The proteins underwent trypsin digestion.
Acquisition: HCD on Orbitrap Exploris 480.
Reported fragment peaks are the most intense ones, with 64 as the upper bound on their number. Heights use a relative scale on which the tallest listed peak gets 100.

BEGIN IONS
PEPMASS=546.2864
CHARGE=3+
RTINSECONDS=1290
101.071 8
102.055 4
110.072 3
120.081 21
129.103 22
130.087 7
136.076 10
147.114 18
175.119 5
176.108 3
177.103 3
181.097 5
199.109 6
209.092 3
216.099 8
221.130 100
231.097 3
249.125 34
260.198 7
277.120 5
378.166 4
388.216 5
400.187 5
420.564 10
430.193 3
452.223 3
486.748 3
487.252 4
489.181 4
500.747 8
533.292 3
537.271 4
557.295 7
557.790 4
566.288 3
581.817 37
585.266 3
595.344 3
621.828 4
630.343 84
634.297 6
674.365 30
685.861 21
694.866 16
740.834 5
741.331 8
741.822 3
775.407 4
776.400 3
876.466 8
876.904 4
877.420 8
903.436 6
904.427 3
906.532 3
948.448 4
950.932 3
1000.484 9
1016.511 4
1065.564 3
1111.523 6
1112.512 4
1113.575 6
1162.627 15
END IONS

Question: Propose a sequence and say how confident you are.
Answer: TFEPPAAGRDTAYIK 0.99

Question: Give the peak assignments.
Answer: 221.130 -> a2, 630.343 -> y12(2+), 581.817 -> y11(2+), 249.125 -> b2, 129.103 -> y1-H2O, 120.081 -> Imm-F, 685.861 -> y13-H2O(2+), 147.114 -> y1, 694.866 -> y13(2+), 1162.627 -> y11, 136.076 -> Imm-Y, 420.564 -> y12(3+), 260.198 -> y2, 130.087 -> y1-NH3, 277.120 -> internal FE, 621.828 -> y12-NH3(2+), 102.055 -> Imm-E, 378.166 -> b3, 595.344 -> y5, 533.292 -> y10(2+)